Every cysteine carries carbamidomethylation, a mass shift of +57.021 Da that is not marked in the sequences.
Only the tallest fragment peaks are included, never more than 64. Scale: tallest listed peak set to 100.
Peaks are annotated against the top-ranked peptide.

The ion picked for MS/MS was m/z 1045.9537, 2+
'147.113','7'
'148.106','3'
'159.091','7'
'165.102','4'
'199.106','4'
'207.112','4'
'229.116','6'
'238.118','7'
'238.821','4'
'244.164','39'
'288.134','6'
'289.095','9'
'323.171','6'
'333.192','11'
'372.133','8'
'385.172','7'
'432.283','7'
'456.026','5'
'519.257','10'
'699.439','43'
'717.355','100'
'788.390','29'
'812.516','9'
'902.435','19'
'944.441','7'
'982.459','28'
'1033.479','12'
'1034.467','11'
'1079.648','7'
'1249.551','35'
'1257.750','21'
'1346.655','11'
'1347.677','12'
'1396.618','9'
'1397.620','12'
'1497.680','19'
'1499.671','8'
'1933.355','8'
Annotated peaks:
y1	147.113
y2	333.192
y4	519.257
y6	717.355
y7	788.390
y8	902.435
y9	1033.479
y11	1249.551
y12	1396.618
b3-18	288.134
internal PT	199.106
internal CQ	289.095
internal PTGE	385.172
immonium W	159.091
y12 13C	1397.620
Proposed peptide: ASFCQTFSEMNAPTGEWK (prob. 0.99)
PTMs: only the fixed ones
Precursor mass error: +2.6 ppm
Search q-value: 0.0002
Precursor neutral mass: 2089.893 Da
Residues the ladder does not order: A1-T6, S8-E9, P13-T14, G15-E16

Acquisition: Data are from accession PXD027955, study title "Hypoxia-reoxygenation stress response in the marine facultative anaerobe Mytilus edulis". The sample material stems from Mytilus edulis. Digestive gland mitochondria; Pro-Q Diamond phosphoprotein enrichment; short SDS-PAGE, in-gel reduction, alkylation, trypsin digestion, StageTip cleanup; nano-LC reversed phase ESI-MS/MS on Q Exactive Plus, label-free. Sample conditions: material: digestive gland mitochondria; extract: phosphoprotein enrichment; treatment: hypoxia-reoxygenation (10 min anoxia, 15 min reoxygenation). Cleavage enzyme: trypsin.